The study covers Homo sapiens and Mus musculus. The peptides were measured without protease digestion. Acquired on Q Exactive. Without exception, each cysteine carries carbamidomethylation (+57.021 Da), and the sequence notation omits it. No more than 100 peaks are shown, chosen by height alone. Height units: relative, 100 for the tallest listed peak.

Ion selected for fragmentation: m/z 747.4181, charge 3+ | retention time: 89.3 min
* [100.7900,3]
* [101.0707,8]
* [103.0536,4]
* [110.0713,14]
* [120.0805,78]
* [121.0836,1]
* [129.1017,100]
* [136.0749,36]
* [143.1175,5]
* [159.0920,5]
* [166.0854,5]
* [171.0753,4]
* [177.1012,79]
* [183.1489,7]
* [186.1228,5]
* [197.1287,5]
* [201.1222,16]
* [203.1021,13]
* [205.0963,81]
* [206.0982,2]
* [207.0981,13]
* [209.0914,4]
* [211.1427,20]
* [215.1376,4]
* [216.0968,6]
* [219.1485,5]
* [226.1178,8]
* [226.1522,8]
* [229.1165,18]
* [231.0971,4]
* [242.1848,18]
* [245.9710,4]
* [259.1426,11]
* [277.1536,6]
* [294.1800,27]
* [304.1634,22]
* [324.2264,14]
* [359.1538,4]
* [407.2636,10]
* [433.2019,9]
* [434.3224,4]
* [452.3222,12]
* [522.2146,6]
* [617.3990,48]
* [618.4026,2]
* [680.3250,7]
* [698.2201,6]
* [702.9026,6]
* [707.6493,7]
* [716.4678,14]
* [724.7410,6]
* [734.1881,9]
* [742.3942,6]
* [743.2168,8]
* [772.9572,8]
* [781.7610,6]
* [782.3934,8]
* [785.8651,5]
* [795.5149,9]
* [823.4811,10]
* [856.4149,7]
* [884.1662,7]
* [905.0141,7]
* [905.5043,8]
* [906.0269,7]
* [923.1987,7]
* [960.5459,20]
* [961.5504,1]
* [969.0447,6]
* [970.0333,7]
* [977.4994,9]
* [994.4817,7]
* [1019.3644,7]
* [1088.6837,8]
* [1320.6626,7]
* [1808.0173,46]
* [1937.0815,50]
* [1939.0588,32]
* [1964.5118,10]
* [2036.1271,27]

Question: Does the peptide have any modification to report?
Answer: No modification to report.

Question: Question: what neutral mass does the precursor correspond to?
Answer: 2239.232 Da, from (m/z − 1.00728) × 3.

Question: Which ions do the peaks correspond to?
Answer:
mz,ion
166.09,y1
294.18,y2
407.26,y3
617.40,y5
716.47,y6
1088.68,y9
1808.02,y15
1937.08,y16
969.04,y16++
2036.13,y17
205.10,b2
304.16,b3
433.20,b4
277.15,y2-NH3
177.10,a2
183.15,int. PL-CO
197.13,int. VP
201.12,int. VE-CO
203.10,int. TE-CO
211.14,int. PL
229.12,int. VE
231.10,int. TE
242.18,int. KL
324.23,int. PLL
359.15,int. TEQ
452.32,int. PLLK
522.21,int. YTEQ
101.07,imm(Q)
120.08,imm(F)
136.07,imm(Y)
121.08,imm(F) 13C
206.10,b2 13C
618.40,y5 13C

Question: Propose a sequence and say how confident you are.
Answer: GFVEYTEQVVKLMVPLLKF
Estimated confidence: confident, 99%

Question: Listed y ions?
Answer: y1, y2, y3, y5, y6, y9, y15, y16 and y17.

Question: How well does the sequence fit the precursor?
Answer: We calculate m/z 747.4182, so the error is -0.1 ppm.